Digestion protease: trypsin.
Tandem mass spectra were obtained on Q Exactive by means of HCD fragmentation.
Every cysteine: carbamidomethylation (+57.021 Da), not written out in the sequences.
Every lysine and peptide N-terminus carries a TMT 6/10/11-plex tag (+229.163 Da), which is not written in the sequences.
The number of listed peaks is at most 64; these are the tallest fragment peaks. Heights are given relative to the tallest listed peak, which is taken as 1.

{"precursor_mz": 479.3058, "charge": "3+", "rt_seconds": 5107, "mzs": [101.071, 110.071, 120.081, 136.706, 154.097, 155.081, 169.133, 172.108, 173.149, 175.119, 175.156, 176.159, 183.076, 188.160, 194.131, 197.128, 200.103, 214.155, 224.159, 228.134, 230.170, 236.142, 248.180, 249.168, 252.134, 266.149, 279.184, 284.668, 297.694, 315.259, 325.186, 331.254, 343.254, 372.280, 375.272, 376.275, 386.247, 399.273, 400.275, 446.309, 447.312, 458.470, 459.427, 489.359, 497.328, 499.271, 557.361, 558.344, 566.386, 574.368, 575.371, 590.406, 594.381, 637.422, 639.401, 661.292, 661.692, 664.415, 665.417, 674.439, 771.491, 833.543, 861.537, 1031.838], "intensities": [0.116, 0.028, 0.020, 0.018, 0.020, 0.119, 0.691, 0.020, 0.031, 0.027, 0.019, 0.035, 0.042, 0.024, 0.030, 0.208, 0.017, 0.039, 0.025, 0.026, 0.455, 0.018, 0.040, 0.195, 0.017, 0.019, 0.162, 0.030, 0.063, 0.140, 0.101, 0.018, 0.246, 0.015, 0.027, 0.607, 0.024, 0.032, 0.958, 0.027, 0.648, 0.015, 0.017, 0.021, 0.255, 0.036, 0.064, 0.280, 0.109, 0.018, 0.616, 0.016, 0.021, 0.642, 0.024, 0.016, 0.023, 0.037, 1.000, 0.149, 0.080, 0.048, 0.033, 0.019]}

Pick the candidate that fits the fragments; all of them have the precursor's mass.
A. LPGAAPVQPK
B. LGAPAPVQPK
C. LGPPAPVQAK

C

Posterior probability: 0.99
Peak annotations:
- 665.417: b5
- 400.275: b2
- 169.133: PV-28 internal
- 447.312: y2
- 637.422: a5
- 575.371: y3
- 376.275: y1
- 230.170: intact tag
- 558.344: y3-17
- 497.328: b3
- 343.254: b1
- 197.128: PV internal
- 674.439: y4
- 315.259: a1
- 155.081: GP internal
- 101.071: imm Q
- 566.386: a4
- 325.186: PVQ internal
- 771.491: y5
- 557.361: y3-18
- 833.543: a7
- 861.537: b7
- 228.134: VQ internal
- 224.159: y2(2+)
- 386.247: y5(2+)
- 594.381: b4
- 172.108: QA-28 internal
- 266.149: PPA internal
- 252.134: GPP internal
- 200.103: QA internal
- 372.280: a2